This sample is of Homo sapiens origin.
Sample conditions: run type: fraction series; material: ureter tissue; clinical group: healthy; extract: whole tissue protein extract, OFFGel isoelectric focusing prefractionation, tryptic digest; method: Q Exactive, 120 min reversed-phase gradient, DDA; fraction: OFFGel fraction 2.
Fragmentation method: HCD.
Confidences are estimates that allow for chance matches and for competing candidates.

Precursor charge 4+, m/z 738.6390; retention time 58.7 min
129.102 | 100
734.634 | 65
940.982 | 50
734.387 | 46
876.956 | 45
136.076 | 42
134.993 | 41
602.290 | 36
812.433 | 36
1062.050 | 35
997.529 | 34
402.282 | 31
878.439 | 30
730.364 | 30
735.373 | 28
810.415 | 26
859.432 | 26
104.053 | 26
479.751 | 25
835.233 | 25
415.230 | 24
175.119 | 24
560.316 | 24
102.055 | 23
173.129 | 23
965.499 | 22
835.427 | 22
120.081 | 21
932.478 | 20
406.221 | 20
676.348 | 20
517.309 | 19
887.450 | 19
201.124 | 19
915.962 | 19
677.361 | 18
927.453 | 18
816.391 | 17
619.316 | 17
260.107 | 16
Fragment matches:
m/z 175.119: y1 +R
m/z 402.282: y3 +KV
m/z 517.309: y4 +D
m/z 812.433: y13++
m/z 876.956: y14++ +E
m/z 940.982: y15++ +Q
m/z 997.529: y16++ +L
m/z 1062.050: y17++ +E
m/z 602.290: b5
m/z 415.230: b7++ +KV
m/z 479.751: b8++ +E
m/z 932.478: y15-NH3++
m/z 406.221: b7-H2O++
m/z 734.387: precursor-NH3++++
m/z 102.055: imm E
m/z 120.081: imm F
m/z 136.076: imm Y
m/z 734.634: precursor-NH3++++ 13C
What it could be:
* TRTNEKVELQELNDRFANYIDKVR	90%
PTMs: none
Chemical formula: C127H207N39O42
Calculated monoisotopic mass: 2950.5261 Da
Precursor mass error: +0.3 ppm
Backbone bonds with an ion: 9 of 23
Source protein: Vimentin (VIM, P08670)
Taxon: Homo sapiens
Neutral mass: 2950.527 Da
Stretches of unproven order: T1-E5, K6-V7, L12-I20, K22-V23